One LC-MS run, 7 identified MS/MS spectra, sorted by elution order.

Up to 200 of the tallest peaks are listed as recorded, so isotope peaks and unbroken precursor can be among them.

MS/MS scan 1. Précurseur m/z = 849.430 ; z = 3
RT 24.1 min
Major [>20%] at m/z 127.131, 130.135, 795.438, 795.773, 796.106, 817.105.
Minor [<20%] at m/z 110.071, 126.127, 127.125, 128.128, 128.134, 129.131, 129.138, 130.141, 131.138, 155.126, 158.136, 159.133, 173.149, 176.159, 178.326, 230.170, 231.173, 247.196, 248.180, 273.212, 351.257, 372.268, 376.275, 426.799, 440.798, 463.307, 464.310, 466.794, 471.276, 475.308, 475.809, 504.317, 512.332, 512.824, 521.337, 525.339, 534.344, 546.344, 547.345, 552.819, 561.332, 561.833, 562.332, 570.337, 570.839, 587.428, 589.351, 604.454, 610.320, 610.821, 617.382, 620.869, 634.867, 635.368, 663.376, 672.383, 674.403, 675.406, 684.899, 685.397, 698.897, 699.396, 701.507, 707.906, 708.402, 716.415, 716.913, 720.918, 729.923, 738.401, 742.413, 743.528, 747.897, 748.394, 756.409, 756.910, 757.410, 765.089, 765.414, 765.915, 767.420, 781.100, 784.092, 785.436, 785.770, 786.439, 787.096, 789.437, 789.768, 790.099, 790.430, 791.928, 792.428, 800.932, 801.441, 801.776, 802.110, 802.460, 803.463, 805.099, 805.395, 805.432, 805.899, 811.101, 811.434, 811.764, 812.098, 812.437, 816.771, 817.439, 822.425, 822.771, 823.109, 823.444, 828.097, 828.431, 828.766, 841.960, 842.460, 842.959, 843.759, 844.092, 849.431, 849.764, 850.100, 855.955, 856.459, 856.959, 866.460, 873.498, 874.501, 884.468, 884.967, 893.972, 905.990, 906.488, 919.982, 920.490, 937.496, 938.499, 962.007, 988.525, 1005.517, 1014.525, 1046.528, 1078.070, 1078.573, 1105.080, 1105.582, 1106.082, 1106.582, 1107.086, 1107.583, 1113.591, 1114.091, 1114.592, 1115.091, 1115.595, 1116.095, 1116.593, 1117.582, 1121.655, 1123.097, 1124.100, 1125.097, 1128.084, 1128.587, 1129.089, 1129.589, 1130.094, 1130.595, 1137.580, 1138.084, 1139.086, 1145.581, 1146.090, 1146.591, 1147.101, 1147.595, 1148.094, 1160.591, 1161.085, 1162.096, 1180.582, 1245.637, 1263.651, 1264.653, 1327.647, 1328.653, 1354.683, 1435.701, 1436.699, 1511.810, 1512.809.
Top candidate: (tmt)-K(tmt)RHS(ph)GDFGADAQGAM(ox)SK(tmt)
Posterior probability: 0.99
Lower-ranked matches: none in contention
Species: Mus musculus
Interpreted peaks: 130.14 reporter ion, 127.13 reporter ion, 756.91 b10-H3PO4++ isotope, 756.41 b10-H3PO4++, 230.17 tag ion, 561.33 b6-H3PO4++, 816.77 precursor-H3PO4+++, 126.13 reporter ion, 129.14 reporter ion, 873.50 y7-CH4SO, 130.14 reporter ion, 127.13 reporter ion, 849.76 precursor+++ isotope, 561.83 b6-H3PO4++ isotope, 475.31 b4-H3PO4++, 128.13 reporter ion, 674.40 y5-CH4SO, 128.13 reporter ion, 463.31 y2, 129.13 reporter ion, 376.28 y1, 546.34 y3-CH4SO, 131.14 reporter ion, 475.81 b4-H3PO4++ isotope, 874.50 y7-CH4SO isotope, 937.50 y7, 1263.65 y11-CH4SO, 757.41 b10-H3PO4++ 2nd isotope, 849.43 precursor+++, 1264.65 y11-CH4SO isotope, 850.10 precursor+++ 2nd isotope, 738.40 y5, 856.46 b12-H3PO4++ isotope, 372.27 b2++, 617.38 y4-CH4SO, 855.96 b12-H3PO4++, 675.41 y5-CH4SO isotope, 828.10 precursor-CH4SO+++, 610.32 b6++, 610.82 b6++ isotope, 938.50 y7 isotope, 791.93 b11-H3PO4++, 988.53 y8-CH4SO, 920.49 b14-H3PO4++ isotope, 884.97 b13-H3PO4++ isotope, 802.46 y6-CH4SO, 856.96 b12-H3PO4++ 2nd isotope, 562.33 b6-H3PO4++ 2nd isotope, 440.80 b3++, 884.47 b13-H3PO4++, 1436.70 y13-CH4SO isotope, 792.43 b11-H3PO4++ isotope, 743.53 b2, 698.90 b9-H3PO4++, 1327.65 y11, 699.40 b9-H3PO4++ isotope, 1435.70 y13-CH4SO, 587.43 b1, 919.98 b14-H3PO4++, 1511.81 b10-H3PO4, 110.07 immonium H, 1328.65 y11 isotope, 805.40 b10++, 1512.81 b10-H3PO4 isotope, 803.46 y6-CH4SO isotope, 1180.58 y10, 464.31 y2 isotope, 231.17 tag ion isotope, 843.76 precursor-NH3+++, 1121.66 b6-H3PO4, 547.35 y3-CH4SO isotope, 866.46 y6, 634.87 b7-H3PO4++, 635.37 b7-H3PO4++ isotope, 844.09 precursor-NH3+++ isotope

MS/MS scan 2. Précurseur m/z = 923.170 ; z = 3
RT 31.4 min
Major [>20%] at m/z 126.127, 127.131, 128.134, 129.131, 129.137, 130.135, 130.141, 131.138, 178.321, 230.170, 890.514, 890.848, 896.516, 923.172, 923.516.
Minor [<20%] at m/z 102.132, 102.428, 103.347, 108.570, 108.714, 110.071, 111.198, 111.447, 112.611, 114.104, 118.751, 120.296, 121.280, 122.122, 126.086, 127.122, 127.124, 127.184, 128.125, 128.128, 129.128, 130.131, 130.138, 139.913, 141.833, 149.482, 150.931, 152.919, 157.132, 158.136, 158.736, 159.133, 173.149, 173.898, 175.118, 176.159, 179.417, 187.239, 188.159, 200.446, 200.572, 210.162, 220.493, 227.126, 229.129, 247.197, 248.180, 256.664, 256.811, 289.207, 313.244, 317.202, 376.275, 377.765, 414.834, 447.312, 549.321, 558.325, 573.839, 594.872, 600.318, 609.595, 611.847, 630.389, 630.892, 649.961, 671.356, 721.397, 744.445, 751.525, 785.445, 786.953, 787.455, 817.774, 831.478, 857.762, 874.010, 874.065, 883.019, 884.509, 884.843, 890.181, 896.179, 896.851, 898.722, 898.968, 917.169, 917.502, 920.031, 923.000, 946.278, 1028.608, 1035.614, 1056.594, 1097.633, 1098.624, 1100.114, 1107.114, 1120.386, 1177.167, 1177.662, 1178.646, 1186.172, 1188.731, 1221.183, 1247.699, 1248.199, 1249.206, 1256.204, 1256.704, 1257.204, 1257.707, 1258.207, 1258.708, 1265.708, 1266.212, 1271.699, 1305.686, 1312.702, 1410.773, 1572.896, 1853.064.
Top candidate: (tmt)-SPGEAK(tmt)S(ph)PSEAK(tmt)SPAEAK(tmt)
Posterior probability: 0.99
Lower-ranked matches: none in contention
Species: Mus musculus
Interpreted peaks: 890.51 precursor-H3PO4+++, 890.85 precursor-H3PO4+++ isotope, 128.13 reporter ion, 130.14 reporter ion, 230.17 tag ion, 130.14 reporter ion, 923.17 precursor+++, 127.13 reporter ion, 129.13 reporter ion, 129.14 reporter ion, 126.13 reporter ion, 131.14 reporter ion, 128.13 reporter ion, 786.95 y11++, 127.12 reporter ion, 1097.63 b7-H3PO4, 744.45 y5, 317.20 b1, 376.28 y1, 549.32 b7-H3PO4++, 1177.17 y17-H3PO4++, 787.46 y11++ isotope, 630.39 y8++, 831.48 y6, 447.31 y2, 917.17 precursor-H2O+++, 600.32 b4, 1035.61 y14-H3PO4++, 1572.90 y11, 1177.66 y17-H3PO4++ isotope, 1028.61 b6, 289.21 a1, 817.77 y17+++, 917.50 precursor-H2O+++ isotope, 1410.77 b10-H3PO4, 1188.73 y7, 130.13 reporter ion, 630.89 y8++ isotope, 920.03 b12-H3PO4++, 594.87 y7++, 130.14 reporter ion, 671.36 b5, 128.13 reporter ion, 127.12 reporter ion, 129.13 reporter ion

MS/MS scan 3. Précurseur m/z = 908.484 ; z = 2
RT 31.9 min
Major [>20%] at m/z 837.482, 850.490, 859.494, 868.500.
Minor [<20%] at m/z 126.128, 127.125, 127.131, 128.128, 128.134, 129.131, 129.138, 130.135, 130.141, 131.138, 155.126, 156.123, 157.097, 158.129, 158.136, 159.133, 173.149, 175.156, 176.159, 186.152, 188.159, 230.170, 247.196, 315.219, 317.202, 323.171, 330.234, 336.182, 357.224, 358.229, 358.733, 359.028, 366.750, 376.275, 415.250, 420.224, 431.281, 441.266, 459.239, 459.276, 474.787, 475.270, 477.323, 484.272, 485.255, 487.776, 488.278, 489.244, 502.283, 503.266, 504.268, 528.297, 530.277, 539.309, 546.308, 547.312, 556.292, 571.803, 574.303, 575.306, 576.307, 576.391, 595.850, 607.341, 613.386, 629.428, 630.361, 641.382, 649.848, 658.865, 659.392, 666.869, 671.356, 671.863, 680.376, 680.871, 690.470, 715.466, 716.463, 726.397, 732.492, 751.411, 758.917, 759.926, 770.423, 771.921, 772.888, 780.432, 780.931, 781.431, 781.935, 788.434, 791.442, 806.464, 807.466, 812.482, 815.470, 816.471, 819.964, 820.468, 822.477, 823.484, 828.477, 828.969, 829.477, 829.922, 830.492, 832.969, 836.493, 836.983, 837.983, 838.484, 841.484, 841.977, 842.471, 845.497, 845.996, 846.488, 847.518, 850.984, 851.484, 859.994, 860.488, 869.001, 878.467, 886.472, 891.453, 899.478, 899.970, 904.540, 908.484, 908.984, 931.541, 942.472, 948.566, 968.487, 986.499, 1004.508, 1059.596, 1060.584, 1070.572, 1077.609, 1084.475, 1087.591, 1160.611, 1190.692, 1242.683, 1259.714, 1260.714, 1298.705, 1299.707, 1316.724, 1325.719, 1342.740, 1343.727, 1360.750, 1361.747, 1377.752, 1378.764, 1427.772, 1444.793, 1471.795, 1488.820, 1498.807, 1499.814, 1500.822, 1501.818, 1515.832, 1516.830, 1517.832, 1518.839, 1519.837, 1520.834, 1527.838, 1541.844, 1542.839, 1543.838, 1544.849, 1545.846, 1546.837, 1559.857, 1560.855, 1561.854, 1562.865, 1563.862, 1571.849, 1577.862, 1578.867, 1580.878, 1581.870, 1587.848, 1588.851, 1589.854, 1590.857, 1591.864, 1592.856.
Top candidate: (tmt)-QTS(ph)IETDRVTK(tmt)
Posterior probability: 0.99
Lower-ranked matches: none in contention
Species: Mus musculus
Interpreted peaks: 859.49 precursor-H3PO4++, 908.48 precursor++, 859.99 precursor-H3PO4++ isotope, 230.17 tag ion, 732.49 y4, 130.14 reporter ion, 358.23 b1, 129.13 reporter ion, 131.14 reporter ion, 128.13 reporter ion, 130.14 reporter ion, 126.13 reporter ion, 127.13 reporter ion, 129.14 reporter ion, 128.13 reporter ion, 127.13 reporter ion, 528.30 b3-H3PO4, 1259.71 y9-H3PO4, 330.23 a1, 948.57 y6, 459.28 b2, 1360.75 y10-H3PO4, 1190.69 y8, 986.50 b7-H3PO4, 376.28 y1, 477.32 y2, 1077.61 y7, 899.48 precursor-H2O++, 715.47 y4-NH3, 595.85 y8++, 641.38 b4-H3PO4, 576.39 y3, 630.36 y9-H3PO4++, 770.42 b5-H3PO4, 671.86 b10-H3PO4++, 908.98 precursor++ isotope, 431.28 a2, 847.52 y5, 1060.58 y7-NH3, 830.49 y5-NH3, 1059.60 y7-H2O, 1084.48 b7, 474.79 y6++, 931.54 y6-NH3, 1361.75 y10-H3PO4 isotope, 716.46 y4-NH3 isotope, 441.27 b2-H2O, 539.31 y7++, 1260.71 y9-H3PO4 isotope, 571.80 b8-H3PO4++, 357.22 internal RVT, 860.49 precursor-H3PO4++ 2nd isotope

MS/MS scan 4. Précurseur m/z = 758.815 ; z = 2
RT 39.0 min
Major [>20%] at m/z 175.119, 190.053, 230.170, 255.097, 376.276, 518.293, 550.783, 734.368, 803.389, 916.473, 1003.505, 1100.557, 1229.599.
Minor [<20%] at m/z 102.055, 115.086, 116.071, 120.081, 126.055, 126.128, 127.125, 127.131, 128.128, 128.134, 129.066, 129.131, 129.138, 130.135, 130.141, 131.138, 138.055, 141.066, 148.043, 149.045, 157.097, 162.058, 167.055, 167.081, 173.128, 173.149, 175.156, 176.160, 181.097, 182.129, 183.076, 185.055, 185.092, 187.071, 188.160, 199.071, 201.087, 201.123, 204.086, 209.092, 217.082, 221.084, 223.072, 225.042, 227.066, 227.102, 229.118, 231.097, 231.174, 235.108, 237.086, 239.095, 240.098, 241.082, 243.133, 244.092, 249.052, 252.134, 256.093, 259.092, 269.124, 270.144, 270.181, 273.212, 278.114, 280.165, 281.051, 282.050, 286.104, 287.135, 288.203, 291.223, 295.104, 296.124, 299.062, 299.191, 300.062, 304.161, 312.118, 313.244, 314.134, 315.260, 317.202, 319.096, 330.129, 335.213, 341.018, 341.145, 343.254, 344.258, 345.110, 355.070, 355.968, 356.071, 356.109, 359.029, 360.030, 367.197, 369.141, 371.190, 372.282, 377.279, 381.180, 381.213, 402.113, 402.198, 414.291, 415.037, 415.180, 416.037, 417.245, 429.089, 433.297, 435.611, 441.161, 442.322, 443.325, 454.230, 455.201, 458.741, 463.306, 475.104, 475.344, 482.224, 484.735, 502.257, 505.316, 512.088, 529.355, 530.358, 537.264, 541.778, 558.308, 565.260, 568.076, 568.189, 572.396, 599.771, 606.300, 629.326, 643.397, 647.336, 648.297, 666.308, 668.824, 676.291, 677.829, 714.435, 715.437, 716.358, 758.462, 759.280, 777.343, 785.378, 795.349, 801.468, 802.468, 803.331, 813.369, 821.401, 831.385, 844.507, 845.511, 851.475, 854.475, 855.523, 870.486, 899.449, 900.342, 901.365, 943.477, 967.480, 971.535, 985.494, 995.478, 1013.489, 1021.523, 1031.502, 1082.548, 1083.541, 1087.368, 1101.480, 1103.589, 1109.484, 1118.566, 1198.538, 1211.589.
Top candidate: (ac)-M(ox)EPSLS(ph)SETIER
Posterior probability: 0.98
Lower-ranked matches: none in contention
Species: Mus musculus
Interpreted peaks: 1100.56 y10-H3PO4, 190.05 b1, 1003.51 y9-H3PO4, 803.39 y7-H3PO4, 916.47 y8-H3PO4, 550.78 y10-H3PO4++, 518.29 y4, 734.37 y6, 175.12 y1, 255.10 b2-CH4SO, 1229.60 y11-H3PO4, 304.16 y2, 647.34 y5, 599.77 y10++, 102.06 immonium E, 185.09 internal PS, 130.14 reporter ion, 502.26 y9-H3PO4++, 128.13 reporter ion, 209.09 internal EP-H2O, 319.10 b2, 128.13 reporter ion, 901.37 y7, 126.13 reporter ion, 157.10 internal PS-CO, 129.13 reporter ion, 127.13 reporter ion, 417.25 y3, 296.12 internal EPS-H2O, 129.14 reporter ion, 130.14 reporter ion, 167.08 internal PS-H2O, 131.14 reporter ion, 127.13 reporter ion, 227.10 internal EP, 162.06 a1, 173.13 internal SL-CO, 402.20 y7-H3PO4++, 458.74 y8-H3PO4++, 1198.54 y10, 629.33 y5-H2O, 201.12 internal SL, 243.13 internal IE, 716.36 y6-H2O, 1101.48 y9, 287.14 y2-NH3, 231.10 internal ET, 199.07 internal SE-H2O, 217.08 internal SE, 314.13 internal EPS

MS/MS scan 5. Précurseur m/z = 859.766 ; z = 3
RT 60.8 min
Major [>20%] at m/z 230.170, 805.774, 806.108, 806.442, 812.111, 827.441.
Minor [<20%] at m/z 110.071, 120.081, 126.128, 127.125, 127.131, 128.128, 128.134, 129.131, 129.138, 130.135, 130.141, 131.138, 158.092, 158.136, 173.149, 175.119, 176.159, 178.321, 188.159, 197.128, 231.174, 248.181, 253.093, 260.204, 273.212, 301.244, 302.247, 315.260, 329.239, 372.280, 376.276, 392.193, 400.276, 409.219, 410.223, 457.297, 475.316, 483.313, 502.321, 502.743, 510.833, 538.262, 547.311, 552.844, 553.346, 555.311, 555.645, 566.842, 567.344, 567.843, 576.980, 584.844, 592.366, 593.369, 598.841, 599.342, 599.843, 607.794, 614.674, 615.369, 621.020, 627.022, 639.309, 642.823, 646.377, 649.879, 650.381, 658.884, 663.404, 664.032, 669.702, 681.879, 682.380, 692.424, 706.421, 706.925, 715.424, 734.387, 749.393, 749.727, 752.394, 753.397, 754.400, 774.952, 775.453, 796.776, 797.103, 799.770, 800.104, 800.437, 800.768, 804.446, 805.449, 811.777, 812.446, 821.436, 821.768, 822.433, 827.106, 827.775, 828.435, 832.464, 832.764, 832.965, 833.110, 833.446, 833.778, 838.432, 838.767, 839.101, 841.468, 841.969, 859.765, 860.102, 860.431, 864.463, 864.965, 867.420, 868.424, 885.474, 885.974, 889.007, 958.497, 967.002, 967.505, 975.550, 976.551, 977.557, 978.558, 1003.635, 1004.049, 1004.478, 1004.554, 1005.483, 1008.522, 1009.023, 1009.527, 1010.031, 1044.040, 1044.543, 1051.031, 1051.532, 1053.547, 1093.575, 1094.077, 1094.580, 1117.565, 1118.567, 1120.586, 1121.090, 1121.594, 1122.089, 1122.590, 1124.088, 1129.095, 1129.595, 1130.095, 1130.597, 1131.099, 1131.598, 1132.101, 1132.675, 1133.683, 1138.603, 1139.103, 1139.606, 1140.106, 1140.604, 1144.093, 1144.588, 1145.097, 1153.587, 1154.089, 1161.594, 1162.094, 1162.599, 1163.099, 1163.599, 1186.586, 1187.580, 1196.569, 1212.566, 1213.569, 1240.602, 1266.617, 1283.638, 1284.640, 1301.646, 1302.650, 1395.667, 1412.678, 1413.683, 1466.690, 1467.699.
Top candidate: (tmt)-VAM(ox)YK(tmt)EPS(ph)LHDLTEFSR
Posterior probability: 0.99
Lower-ranked matches: none in contention
Species: Mus musculus
Interpreted peaks: 230.17 tag ion, 130.14 reporter ion, 752.39 y6, 129.13 reporter ion, 129.14 reporter ion, 128.13 reporter ion, 301.24 a1, 827.11 precursor-H3PO4+++, 1284.64 y11-H3PO4 isotope, 1283.64 y11-H3PO4, 131.14 reporter ion, 128.13 reporter ion, 130.14 reporter ion, 126.13 reporter ion, 127.13 reporter ion, 329.24 b1, 127.13 reporter ion, 400.28 b2, 753.40 y6 isotope, 409.22 y3, 175.12 y1, 867.42 y7, 599.34 b6++ isotope, 598.84 b6++, 1004.48 y8, 483.31 b3-CH4SO, 1117.57 y9, 860.10 precursor+++ isotope, 1413.68 y12-H3PO4 isotope, 110.07 immonium H, 1005.48 y8 isotope, 1118.57 y9 isotope, 859.77 precursor+++, 860.43 precursor+++ 2nd isotope, 646.38 b4-CH4SO, 1412.68 y12-H3PO4, 538.26 y4, 967.51 y14-H3PO4++ isotope, 1186.59 y10-H3PO4, 885.97 y13-H3PO4++ isotope, 1132.68 b6-CH4SO, 868.42 y7 isotope, 838.43 precursor-CH4SO+++, 681.88 b8-H3PO4++, 967.00 y14-H3PO4++, 754.40 y6 2nd isotope, 639.31 y5, 547.31 b3, 502.74 y8++, 231.17 tag ion isotope, 864.46 b11-H3PO4++, 120.08 immonium F, 1187.58 y10-H3PO4 isotope, 158.09 y1-NH3, 410.22 y3 isotope, 302.25 a1 isotope, 372.28 a2, 1133.68 b6-CH4SO isotope, 392.19 y3-NH3, 1003.64 b5-CH4SO, 599.84 b6++ 2nd isotope, 885.47 y13-H3PO4++, 734.39 y6-H2O

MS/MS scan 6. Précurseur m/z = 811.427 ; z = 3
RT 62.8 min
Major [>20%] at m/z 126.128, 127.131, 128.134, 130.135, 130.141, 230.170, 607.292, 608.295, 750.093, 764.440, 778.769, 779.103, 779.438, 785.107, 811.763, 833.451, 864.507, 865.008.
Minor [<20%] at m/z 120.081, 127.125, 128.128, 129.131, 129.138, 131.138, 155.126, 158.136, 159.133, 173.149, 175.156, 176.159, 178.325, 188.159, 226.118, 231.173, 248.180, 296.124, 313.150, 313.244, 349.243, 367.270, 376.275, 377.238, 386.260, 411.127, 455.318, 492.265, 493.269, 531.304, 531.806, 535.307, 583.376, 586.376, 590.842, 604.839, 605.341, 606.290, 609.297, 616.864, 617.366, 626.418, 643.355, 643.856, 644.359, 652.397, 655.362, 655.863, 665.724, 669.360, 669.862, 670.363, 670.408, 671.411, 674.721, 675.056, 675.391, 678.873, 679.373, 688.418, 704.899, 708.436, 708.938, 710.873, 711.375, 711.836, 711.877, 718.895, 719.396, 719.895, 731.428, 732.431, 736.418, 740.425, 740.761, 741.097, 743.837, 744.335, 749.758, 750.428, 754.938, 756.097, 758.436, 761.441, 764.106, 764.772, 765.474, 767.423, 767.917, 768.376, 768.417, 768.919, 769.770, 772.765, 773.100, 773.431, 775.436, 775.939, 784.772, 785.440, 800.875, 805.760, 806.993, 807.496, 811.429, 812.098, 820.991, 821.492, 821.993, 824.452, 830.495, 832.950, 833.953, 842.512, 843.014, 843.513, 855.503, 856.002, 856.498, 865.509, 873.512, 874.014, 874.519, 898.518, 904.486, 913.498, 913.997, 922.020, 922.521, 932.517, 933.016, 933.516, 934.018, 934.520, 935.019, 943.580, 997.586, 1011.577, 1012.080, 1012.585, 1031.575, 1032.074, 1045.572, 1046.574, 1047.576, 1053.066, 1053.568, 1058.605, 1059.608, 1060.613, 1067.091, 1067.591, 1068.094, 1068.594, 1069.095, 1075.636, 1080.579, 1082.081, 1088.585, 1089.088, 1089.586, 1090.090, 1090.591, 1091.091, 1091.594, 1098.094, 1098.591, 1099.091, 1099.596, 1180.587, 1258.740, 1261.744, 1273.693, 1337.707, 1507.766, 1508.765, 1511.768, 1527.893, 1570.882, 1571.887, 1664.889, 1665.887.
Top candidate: (tmt)-FDDPK(tmt)FEVIDK(tmt)PQS(ph)
Posterior probability: 0.99
Lower-ranked matches: none in contention
Species: Mus musculus
Interpreted peaks: 607.29 b3, 230.17 tag ion, 130.14 reporter ion, 865.01 y11-H3PO4++ isotope, 778.77 precursor-H3PO4+++, 127.13 reporter ion, 864.51 y11-H3PO4++, 608.30 b3 isotope, 130.14 reporter ion, 833.45 b10++ isotope, 811.76 precursor+++ isotope, 126.13 reporter ion, 128.13 reporter ion, 129.14 reporter ion, 127.13 reporter ion, 129.13 reporter ion, 492.27 b2, 128.13 reporter ion, 832.95 b10++, 131.14 reporter ion, 669.36 b7++, 669.86 b7++ isotope, 670.41 y4-H3PO4, 812.10 precursor+++ 2nd isotope, 811.43 precursor+++, 719.40 b8++ isotope, 914.00 y11++ isotope, 865.51 y11-H3PO4++ 2nd isotope, 411.13 y3, 313.15 y3-H3PO4, 718.90 b8++, 531.30 b5++, 731.43 internal PK(tmt)FE, 833.95 b10++ 2nd isotope, 830.50 internal PK(tmt)FEV, 377.24 b1, 913.50 y11++, 493.27 b2 isotope, 1665.89 b10 isotope, 583.38 internal K(tmt)PQ, 922.52 y12-H3PO4++ isotope, 604.84 b6++, 898.52 y6-H3PO4, 775.44 b9++, 671.41 y4-H3PO4 isotope, 231.17 tag ion isotope, 732.43 internal PK(tmt)FE isotope, 1011.58 b11++, 1664.89 b10, 609.30 b3 2nd isotope, 349.24 a1, 531.81 b5++ isotope, 775.94 b9++ isotope, 805.76 precursor-NH3+++, 1012.08 b11++ isotope, 922.02 y12-H3PO4++, 997.59 y7-H3PO4, 1273.69 y9-H3PO4, 670.36 b7++ 2nd isotope, 1337.71 b7, 605.34 b6++ isotope, 120.08 immonium F, 719.90 b8++ 2nd isotope, 904.49 y11-H2O++, 943.58 internal PK(tmt)FEVI, 586.38 internal IDK(tmt), 1012.59 b11++ 2nd isotope

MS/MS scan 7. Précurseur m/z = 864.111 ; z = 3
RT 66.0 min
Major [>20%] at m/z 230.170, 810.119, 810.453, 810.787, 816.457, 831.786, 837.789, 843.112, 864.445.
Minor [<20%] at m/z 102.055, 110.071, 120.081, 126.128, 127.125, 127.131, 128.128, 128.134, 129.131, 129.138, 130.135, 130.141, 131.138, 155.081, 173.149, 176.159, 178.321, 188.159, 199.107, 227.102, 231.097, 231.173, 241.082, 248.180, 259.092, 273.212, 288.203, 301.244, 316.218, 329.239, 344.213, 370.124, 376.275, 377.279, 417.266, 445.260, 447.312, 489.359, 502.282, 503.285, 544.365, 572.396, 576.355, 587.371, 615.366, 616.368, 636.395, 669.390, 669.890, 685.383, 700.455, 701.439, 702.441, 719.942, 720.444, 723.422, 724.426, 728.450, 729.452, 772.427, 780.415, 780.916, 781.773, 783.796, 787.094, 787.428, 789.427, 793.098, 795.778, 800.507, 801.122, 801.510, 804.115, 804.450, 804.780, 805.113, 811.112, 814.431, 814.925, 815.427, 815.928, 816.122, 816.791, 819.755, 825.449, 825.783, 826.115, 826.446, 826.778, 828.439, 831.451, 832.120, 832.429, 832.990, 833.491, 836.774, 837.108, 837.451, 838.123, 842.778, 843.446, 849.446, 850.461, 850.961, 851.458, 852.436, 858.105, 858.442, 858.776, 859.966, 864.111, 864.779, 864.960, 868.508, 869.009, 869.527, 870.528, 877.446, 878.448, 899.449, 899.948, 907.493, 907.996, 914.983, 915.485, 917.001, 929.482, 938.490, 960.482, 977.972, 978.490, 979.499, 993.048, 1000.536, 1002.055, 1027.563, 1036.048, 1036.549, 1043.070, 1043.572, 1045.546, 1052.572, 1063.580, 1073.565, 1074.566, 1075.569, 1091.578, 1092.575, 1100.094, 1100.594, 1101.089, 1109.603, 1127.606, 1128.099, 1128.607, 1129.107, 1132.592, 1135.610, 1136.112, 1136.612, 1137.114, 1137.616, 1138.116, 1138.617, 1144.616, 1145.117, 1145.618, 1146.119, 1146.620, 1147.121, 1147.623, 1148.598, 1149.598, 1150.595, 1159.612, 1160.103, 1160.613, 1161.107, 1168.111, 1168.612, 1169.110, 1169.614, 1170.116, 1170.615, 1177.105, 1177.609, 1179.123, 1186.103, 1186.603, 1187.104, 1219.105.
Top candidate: (tmt)-NTGIIC(mmts)TIGPASRS(ph)VEM(ox)LK(tmt)
Posterior probability: 0.85
Lower-ranked matches: (tmt)-NTGIIC(mmts)TIGPAS(ph)RSVEM(ox)LK(tmt) (confidence 0.10)
The peaks do not settle the modification site.
Species: Mus musculus
Interpreted peaks under the best match: 230.17 tag ion, 127.13 reporter ion, 129.13 reporter ion, 128.13 reporter ion, 128.13 reporter ion, 126.13 reporter ion, 615.37 b4, 131.14 reporter ion, 130.14 reporter ion, 842.78 precursor-CH4SO+++, 127.13 reporter ion, 376.28 y1, 831.45 precursor-H3PO4+++, 728.45 b5, 130.14 reporter ion, 129.14 reporter ion, 978.49 b7, 344.21 b1, 815.43 b14-H3PO4++ isotope, 502.28 b3, 1091.58 b8, 572.40 y3-CH4SO, 1148.60 b9, 489.36 y2, 701.44 y4-CH4SO, 877.45 b6, 864.11 precursor+++, 814.93 b14-H3PO4++, 587.37 a4, 858.44 precursor-NH3+++, 445.26 b2, 1149.60 b9 isotope, 780.92 b13++ isotope, 800.51 y5-CH4SO, 780.42 b13++, 616.37 b4 isotope, 979.50 b7 isotope, 1092.58 b8 isotope, 960.48 b7-H2O, 729.45 b5 isotope, 417.27 a2, 858.78 precursor-NH3+++ isotope, 316.22 a1, 377.28 y1 isotope, 102.06 immonium E, 815.93 b14-H3PO4++ 2nd isotope, 878.45 b6 isotope, 1073.57 b8-H2O, 231.17 tag ion isotope, 1074.57 b8-H2O isotope, 1063.58 a8, 636.40 y3, 700.46 a5, 702.44 y4-CH4SO isotope, 849.45 a6, 1150.60 b9 2nd isotope, 1075.57 b8-H2O 2nd isotope, 977.97 b16++, 503.29 b3 isotope, 858.11 precursor-H2O+++, 801.51 y5-CH4SO isotope

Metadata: Organism of origin: Mus musculus. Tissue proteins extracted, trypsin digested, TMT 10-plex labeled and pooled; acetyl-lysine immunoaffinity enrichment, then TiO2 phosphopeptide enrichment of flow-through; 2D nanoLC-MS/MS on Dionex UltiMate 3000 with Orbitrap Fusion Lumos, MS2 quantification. Conditions of this sample: strain: C57BL/6J; material: quadriceps muscle; extract: TiO2 phosphopeptide enrichment (acetyl-lysine flow-through); sex: female; mixed groups: young, aged, aged + Corylin, pooled reference. Proteins were proteolysed with trypsin. The instrument used was Orbitrap Fusion Lumos.